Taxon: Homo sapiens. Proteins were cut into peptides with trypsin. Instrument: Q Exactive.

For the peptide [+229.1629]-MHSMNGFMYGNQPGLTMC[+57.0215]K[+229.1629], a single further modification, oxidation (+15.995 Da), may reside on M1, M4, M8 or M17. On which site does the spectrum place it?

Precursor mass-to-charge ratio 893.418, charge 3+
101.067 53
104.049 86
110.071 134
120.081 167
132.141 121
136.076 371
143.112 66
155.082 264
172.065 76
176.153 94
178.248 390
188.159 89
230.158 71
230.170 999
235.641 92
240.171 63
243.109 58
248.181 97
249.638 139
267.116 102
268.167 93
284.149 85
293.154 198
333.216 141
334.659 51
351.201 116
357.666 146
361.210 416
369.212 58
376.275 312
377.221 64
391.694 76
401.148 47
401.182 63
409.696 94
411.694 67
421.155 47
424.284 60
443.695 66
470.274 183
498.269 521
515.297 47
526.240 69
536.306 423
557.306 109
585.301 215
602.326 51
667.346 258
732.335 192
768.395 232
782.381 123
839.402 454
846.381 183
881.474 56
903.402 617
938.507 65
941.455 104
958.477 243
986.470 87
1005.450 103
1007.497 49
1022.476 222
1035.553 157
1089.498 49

The location is M4: [+229.1629]-MHSM[+15.9949]NGFMYGNQPGLTMC[+57.0215]K[+229.1629]. Looking at b1 at 361.210, b2 at 498.269 and b3 at 585.301, the match is with M4, not with M1. b4 at 732.335, b5 at 846.381 and b6 at 903.402 can be explained by M4 but not by M8. There is a fit between y3 at 667.346, y4 at 768.395 and b6 at 903.402 and M4, and none between y3 at 667.346, y4 at 768.395 and b6 at 903.402 and M17.

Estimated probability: 99%
Fragment assignments: H immonium = 110.071 | F immonium = 120.081 | Y immonium = 136.076 | PG internal = 155.082 | cleaved tag = 230.170 | NQ internal = 243.109 | b2^2 = 249.638 | PGL internal = 268.167 | b3-H2O^2 = 284.149 | b3^2 = 293.154 | a1 = 333.216 | b4-H2O^2 = 357.666 | b1 = 361.210 | PGLT internal = 369.212 | y1 = 376.275 | b6-NH3^2 = 443.695 | a2 = 470.274 | b2 = 498.269 | y2 = 536.306 | a3 = 557.306 | b3 = 585.301 | y3 = 667.346 | b4 = 732.335 | y4 = 768.395 | b5-CH4SO = 782.381 | b6-CH4SO = 839.402 | b5 = 846.381 | y5 = 881.474 | b6 = 903.402 | y6 = 938.507 | b7-CH4SO = 986.470 | y7 = 1035.553